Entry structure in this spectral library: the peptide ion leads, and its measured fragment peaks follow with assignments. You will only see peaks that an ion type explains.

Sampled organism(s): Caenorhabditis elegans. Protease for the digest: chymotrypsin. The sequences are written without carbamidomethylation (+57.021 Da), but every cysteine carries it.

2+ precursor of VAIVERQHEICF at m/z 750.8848
	133.043/8 = C(cam) immonium
	143.118/9 = a2
	166.086/3 = y1
	171.113/19 = b2
	185.129/3 = int. AI
	267.109/5 = int. HE
	274.122/9 = int. IC
	284.197/15 = b3
	308.107/10 = y2-H2O
	326.117/32 = y2
	383.266/3 = b4
	523.274/4 = b9-NH3²⁺
	551.270/4 = int. ERQH
	665.833/3 = y10²⁺
	668.411/10 = b6
	701.353/3 = y11²⁺
	705.304/3 = y5
	768.475/5 = a7
	796.469/18 = b7
	905.533/48 = a8
	933.527/46 = b8
	989.462/9 = y7
	1034.574/36 = a9
	1045.541/3 = b9-NH3
	1062.570/100 = b9
	1118.504/16 = y8
	1147.658/17 = a10
	1175.655/24 = b10
	1217.573/29 = y9
	1307.691/4 = a11
	1330.656/12 = y10
	1335.685/4 = b11
	1401.692/6 = y11
P(correct): 0.99